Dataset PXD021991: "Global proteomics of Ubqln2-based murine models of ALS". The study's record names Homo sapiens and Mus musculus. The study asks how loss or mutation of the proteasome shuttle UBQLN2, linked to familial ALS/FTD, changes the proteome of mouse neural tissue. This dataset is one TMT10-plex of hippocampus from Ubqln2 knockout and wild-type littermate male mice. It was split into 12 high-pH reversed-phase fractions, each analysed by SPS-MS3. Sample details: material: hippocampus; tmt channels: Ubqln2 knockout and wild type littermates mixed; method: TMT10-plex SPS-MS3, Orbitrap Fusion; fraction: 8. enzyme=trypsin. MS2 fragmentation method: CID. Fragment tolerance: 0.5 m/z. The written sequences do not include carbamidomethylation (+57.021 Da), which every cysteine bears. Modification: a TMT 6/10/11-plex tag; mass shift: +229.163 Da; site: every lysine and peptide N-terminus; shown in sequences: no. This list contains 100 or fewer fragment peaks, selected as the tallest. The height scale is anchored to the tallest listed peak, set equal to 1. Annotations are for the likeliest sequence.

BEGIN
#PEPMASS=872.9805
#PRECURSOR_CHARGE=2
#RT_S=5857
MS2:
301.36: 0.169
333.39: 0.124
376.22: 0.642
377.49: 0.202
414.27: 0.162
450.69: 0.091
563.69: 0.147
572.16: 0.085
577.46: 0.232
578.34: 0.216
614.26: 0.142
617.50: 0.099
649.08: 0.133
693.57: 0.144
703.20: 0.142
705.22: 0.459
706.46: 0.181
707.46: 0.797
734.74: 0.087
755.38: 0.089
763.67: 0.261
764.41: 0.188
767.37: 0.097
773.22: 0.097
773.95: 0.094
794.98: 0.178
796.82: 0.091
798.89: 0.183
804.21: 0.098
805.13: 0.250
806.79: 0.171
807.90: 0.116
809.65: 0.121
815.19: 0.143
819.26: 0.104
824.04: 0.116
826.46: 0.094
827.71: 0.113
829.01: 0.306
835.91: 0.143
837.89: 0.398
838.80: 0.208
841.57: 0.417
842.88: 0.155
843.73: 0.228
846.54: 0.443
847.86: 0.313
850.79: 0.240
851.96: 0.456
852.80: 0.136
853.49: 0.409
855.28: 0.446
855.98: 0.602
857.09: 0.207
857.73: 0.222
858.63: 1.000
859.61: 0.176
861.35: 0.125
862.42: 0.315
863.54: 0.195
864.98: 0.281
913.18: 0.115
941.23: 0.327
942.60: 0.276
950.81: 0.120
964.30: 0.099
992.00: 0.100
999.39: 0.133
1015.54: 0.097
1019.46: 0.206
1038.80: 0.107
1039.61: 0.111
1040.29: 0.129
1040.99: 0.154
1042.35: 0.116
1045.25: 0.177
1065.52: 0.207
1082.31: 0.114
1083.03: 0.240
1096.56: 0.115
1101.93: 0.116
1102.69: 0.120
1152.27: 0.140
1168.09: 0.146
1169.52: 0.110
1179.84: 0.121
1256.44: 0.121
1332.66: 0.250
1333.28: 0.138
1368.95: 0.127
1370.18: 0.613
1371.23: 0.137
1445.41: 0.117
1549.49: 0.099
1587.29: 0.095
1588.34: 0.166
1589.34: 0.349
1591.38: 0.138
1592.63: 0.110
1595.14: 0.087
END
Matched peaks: y1 (376.22); y4 (707.46); y6 (941.23); b2 (414.27); b3 (577.46); b4 (705.22)
Top candidate: ALYQVAYESDK
Chance of being right: 0.98
Elemental formula: C74[13C]8H127N15[15N]2O24
Theoretical neutral mass: 1743.9449 Da
Matched intensity: 13%
Cleavages seen: 6 of 10
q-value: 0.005
Protein match: Prenylcysteine oxidase 1-like (Pcyox1l, Q8C7K6)
Protein's organism: Mus musculus
Observed mass: 1743.946 Da
Order taken from the database: A1-L2, A6-Y7, E8-D10